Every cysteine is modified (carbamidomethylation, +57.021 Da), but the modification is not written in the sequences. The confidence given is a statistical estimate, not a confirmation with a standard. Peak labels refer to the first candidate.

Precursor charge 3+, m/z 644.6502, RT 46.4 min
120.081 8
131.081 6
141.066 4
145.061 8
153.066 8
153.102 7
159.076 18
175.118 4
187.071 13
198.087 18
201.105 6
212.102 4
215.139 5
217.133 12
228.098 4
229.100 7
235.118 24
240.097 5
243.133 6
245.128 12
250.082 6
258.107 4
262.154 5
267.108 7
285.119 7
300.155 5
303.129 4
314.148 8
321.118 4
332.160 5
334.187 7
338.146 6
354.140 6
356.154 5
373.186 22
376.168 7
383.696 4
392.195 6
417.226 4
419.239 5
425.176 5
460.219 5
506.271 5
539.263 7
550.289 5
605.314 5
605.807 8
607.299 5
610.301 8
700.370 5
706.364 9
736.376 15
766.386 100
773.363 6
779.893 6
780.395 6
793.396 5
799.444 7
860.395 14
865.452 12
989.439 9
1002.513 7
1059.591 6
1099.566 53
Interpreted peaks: y1 175.118 | y3 419.239 | y4 506.271 | y6 766.386 | y6^2+ 383.696 | y7 865.452 | y8 1002.513 | y9 1099.566 | y9^2+ 550.289 | y12^2+ 736.376 | y13^2+ 779.893 | b2 145.061 | b4 303.129 | y4-NH3^2+ 245.128 | y10-H2O^2+ 605.314 | y10-NH3^2+ 605.807 | b3-H2O 198.087 | b4-H2O 285.119 | b5-H2O 356.154 | int. SA-CO 131.081 | int. SA-H2O 141.066 | int. SA 159.076 | int. PH 235.118 | int. SPF-H2O 314.148 | int. SPF 332.160 | int. PHV 334.187 | int. PFQ 373.186 | int. SPFQ 460.219 | int. PFQPH 607.299 | int. PFQPHV 706.364 | Imm-F 120.081 | y13^2+ isotope 780.395
Candidate sequences: {"GSASASPFQPHVPYSPFR": "99%"}
PTMs: none | Elemental formula: C89H126N24O25 | Theoretical neutral mass: 1930.9326 Da | Explained intensity: 66% | Backbone bonds with an ion: 11 of 17 | Organism: Homo sapiens | Neutral mass: 1930.929 Da | Order not shown by the fragments: G1-S2, A3-S4, P7-Q9, P13-Y14, P16-F17

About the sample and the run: The sample was sourced from Homo sapiens. The fragments were produced by HCD.